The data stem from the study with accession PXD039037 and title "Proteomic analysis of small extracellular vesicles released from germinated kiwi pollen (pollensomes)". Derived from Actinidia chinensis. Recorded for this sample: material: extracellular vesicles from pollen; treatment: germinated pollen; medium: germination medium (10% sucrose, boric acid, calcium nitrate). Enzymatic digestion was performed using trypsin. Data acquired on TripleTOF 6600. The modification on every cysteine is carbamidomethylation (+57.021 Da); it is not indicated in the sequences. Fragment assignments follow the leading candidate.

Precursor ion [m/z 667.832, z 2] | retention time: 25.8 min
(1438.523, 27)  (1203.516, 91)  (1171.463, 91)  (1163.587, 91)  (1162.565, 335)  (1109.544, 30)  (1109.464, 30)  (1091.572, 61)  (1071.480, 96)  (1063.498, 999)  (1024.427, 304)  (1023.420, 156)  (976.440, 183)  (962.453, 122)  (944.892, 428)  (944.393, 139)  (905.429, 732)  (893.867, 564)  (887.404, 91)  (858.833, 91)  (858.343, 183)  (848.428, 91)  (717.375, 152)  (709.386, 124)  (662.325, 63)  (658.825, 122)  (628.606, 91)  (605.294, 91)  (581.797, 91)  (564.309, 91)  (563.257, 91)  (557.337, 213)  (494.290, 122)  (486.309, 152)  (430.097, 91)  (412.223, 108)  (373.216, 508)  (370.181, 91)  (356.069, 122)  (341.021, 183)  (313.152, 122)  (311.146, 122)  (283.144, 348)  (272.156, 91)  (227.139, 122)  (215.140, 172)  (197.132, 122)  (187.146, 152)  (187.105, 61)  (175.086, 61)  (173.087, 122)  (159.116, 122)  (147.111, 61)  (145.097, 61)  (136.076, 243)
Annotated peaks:
373.22	y3 +PTR
486.31	y4 +L
557.34	y5 +A
717.38	y6 +C
848.43	y7 +M
905.43	y8 +G
1063.50	y10 +SA
1162.57	y11 +V
581.80	y11 2+
272.16	b3 +TAV
962.45	b10
412.22	b5-H2O
145.10	a2
658.83	precursor-H2O 2+
187.11	internal VS
What it could be:
1) TAVSAGMCALPTR (99%)
PTMs: only the fixed ones; Elemental formula: C54H95N17O18S2; Monoisotopic mass: 1333.6482 Da; Backbone bonds with an ion: 8 of 12; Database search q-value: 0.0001; Protein match: ACD11 protein (CEY00_Acc32906, A0A2R6P3U4); Measured neutral mass: 1333.649 Da